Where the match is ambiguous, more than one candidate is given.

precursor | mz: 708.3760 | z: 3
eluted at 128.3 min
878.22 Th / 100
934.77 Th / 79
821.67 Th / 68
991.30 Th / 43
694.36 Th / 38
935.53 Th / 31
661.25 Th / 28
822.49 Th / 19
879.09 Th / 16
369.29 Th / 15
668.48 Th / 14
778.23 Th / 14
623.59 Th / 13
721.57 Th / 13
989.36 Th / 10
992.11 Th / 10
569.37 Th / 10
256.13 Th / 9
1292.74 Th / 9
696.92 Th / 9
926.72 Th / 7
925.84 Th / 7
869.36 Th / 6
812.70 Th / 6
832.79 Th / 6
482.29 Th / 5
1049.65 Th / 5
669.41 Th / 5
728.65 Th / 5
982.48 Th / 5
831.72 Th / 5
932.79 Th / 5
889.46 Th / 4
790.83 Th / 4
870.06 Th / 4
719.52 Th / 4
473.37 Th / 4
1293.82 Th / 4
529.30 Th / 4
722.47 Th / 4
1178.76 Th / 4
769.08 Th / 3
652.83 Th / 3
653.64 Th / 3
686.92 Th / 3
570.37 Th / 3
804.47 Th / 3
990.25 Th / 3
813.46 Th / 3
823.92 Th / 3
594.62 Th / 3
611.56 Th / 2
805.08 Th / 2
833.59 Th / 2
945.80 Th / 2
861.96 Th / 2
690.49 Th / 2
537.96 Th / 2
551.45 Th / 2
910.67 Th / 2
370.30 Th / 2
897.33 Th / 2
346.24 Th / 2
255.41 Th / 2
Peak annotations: [(878.22, "y15++"), (934.77, "y16++"), (821.67, "y14++"), (991.30, "y17++"), (661.25, "y17+++"), (369.29, "b3"), (668.48, "y6"), (778.23, "b13++ or y13++"), (623.59, "y16+++"), (721.57, "y12++"), (989.36, "b17++"), (569.37, "y5 or b5"), (256.13, "b2"), (1292.74, "b11"), (482.29, "b4"), (1049.65, "b9"), (669.41, "y6 M+1"), (473.37, "y8++"), (1293.82, "b11 M+1"), (1178.76, "b10"), (652.83, "y11++"), (537.96, "y9++"), (370.30, "b3 M+1")]
Potential peptides:
1) (carb)-VIILSIHDDENYVTHALK, probable, 90%
Formula: C95H151N25O30 | Backbone bonds with an ion: 11 of 17 | Protein: Transcriptional regulatory protein DegU (degU, P13800) | Position in protein: 80-97

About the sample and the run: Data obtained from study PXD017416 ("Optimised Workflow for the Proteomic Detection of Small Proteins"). The origin of the sample is Bacillus subtilis subsp. subtilis str. 168. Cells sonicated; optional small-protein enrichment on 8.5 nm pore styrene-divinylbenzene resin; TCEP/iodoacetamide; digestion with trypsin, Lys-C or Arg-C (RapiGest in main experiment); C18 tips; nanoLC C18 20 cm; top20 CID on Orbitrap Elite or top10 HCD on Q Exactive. Digestion enzyme: trypsin. For these spectra the fragmentation method was CID. Fragment m/z values are accurate only to about 0.5.